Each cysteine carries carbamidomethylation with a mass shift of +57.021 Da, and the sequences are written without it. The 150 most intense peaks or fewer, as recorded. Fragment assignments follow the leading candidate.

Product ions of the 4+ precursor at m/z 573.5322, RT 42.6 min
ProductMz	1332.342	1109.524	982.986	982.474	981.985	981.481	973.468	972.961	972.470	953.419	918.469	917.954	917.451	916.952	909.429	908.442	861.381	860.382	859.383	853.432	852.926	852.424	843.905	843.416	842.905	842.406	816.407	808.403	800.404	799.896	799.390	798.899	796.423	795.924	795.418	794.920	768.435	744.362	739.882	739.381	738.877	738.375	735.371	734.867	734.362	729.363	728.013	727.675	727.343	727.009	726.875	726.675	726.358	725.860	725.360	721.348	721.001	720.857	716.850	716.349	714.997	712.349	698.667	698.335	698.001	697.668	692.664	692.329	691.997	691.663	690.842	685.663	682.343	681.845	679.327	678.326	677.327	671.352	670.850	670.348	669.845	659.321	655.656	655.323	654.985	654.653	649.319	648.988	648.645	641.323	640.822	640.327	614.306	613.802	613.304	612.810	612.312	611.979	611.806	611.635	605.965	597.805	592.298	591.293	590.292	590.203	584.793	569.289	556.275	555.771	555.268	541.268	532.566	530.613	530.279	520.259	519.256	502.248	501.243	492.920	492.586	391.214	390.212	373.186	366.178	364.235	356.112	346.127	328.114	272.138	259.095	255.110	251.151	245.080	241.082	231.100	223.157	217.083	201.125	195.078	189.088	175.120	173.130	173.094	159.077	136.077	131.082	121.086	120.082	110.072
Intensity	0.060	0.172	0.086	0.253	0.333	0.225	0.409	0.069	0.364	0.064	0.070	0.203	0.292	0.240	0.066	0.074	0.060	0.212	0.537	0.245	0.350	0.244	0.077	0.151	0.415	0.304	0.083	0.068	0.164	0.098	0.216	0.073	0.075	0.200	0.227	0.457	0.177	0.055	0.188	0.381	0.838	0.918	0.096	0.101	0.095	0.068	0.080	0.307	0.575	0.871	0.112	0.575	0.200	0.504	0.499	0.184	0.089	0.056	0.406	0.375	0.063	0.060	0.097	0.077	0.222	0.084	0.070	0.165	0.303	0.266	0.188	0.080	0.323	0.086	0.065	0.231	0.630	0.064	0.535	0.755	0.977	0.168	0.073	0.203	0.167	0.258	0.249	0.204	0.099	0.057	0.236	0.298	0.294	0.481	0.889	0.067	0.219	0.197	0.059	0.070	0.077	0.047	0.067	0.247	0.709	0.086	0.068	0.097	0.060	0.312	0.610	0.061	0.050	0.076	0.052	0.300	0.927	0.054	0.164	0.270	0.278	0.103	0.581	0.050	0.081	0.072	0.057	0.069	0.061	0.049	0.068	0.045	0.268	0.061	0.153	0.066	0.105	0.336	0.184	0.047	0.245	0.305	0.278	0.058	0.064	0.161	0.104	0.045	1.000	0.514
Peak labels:
| m/z | ion |
|---|---|
| 175.120 | y1 +R |
| 584.793 | y10^2 |
| 613.304 | y11^2 +G |
| 669.845 | y12^2 +L |
| 738.375 | y13^2 +H |
| 492.586 | y13^3 |
| 794.920 | y14^2 +L |
| 530.279 | y14^3 |
| 852.424 | y15^2 +D |
| 916.952 | y16^2 +E |
| 611.635 | y16^3 |
| 981.481 | y17^2 +E |
| 654.653 | y17^3 |
| 697.668 | y18^3 +E |
| 726.675 | y19^3 +S |
| 201.125 | b2 +IS |
| 953.419 | b8 |
| 729.363 | y6-NH3 |
| 816.407 | y7-NH3 |
| 908.442 | y16-NH3^2 |
| 972.470 | y17-H2O^2 |
| 173.130 | a2 |
| 328.114 | internal SEE-H2O |
| 346.127 | internal SEE |
| 364.235 | internal LHL |
| 366.178 | internal DLH |
| 501.243 | internal ETNR |
| 110.072 | imm H |
| 120.082 | imm F |
| 121.086 | imm F M+1 |
| 492.920 | y13^3 M+1 |
| 502.248 | internal ETNR M+1 |
| 530.613 | y14^3 M+1 |
| 613.802 | y11^2 M+1 |
| 614.306 | y11^2 M+2 |
| 654.985 | y17^3 M+1 |
| 655.323 | y17^3 M+2 |
| 655.656 | y17^3 M+3 |
| 670.348 | y12^2 M+1 |
| 670.850 | y12^2 M+2 |
| 671.352 | y12^2 M+3 |
| 727.009 | y19^3 M+1 |
| 727.343 | y19^3 M+2 |
| 727.675 | y19^3 M+3 |
| 738.877 | y13^2 M+1 |
| 739.381 | y13^2 M+2 |
| 739.882 | y13^2 M+3 |
| 795.418 | y14^2 M+1 |
| 795.924 | y14^2 M+2 |
| 796.423 | y14^2 M+3 |
| 852.926 | y15^2 M+1 |
| 853.432 | y15^2 M+2 |
| 917.451 | y16^2 M+1 |
| 917.954 | y16^2 M+2 |
| 981.985 | y17^2 M+1 |
Matches: {"ISEEEDLHLGTSFSAETNRR": "firm"}
PTMs: none; Chemical formula: C95H151N29O37; Monoisotopic mass: 2290.0826 Da; Mass error: +7.5 ppm; Matched intensity: 49%; Cleavages seen: 11 of 19; From protein: Splicing factor C9orf78 (C9orf78, Q9NZ63); Measured neutral mass: 2290.100 Da

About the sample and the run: Species: Homo sapiens. The digestion used trypsin. Precursors were fragmented using HCD.